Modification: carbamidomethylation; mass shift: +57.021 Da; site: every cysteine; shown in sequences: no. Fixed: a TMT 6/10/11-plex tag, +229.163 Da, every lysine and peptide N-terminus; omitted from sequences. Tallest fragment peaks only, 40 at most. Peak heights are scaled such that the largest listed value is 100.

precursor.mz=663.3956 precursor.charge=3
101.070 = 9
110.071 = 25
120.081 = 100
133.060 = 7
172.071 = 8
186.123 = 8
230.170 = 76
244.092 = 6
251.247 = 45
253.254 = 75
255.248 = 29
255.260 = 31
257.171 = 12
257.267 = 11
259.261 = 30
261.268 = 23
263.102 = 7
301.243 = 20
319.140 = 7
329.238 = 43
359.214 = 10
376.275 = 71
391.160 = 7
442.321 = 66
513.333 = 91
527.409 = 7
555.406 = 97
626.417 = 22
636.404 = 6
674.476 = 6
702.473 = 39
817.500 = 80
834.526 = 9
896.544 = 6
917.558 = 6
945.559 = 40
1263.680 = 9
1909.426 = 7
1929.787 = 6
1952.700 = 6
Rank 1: VIIFDQFGNVIHK - very strong, 99%
Formula: C89[13C]8H152N20[15N]2O22
Mass error: -0.5 ppm
Matched intensity: 74%
Backbone bonds with an ion: 11 of 12
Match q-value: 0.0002
Taxon: Mytilus galloprovincialis
Stretches of unproven order: G8-N9
Annotation:
imm. F 120.08
b3 555.41
y2 513.33
b5 817.50
whole tag 230.17
y1 376.28
b2 442.32
b1 329.24
b6 945.56
b4 702.47
imm. H 110.07
y3 626.42
a1 301.24
y2(2+) 257.17
imm. Q 101.07
b9 1263.68
int. GN 172.07
int. FDQ 391.16
int. FGN 319.14
int. FD 263.10
a3 527.41
int. DQ 244.09
y6 896.54
a6 917.56
a4 674.48

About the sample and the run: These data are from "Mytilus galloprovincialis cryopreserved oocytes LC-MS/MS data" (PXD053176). The sample comes from Mytilus galloprovincialis. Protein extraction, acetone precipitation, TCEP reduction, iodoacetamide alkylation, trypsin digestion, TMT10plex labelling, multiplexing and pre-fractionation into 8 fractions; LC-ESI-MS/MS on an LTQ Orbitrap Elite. The sample: material: oocytes; multiplexed conditions: seawater control, DMSO 1.5 M, ethylene glycol 1.5 M, each cryoprotectant with flash freezing or monitored slow freezing; fraction: 7. Digested with trypsin. For these measurements the instrument was LTQ Orbitrap Elite.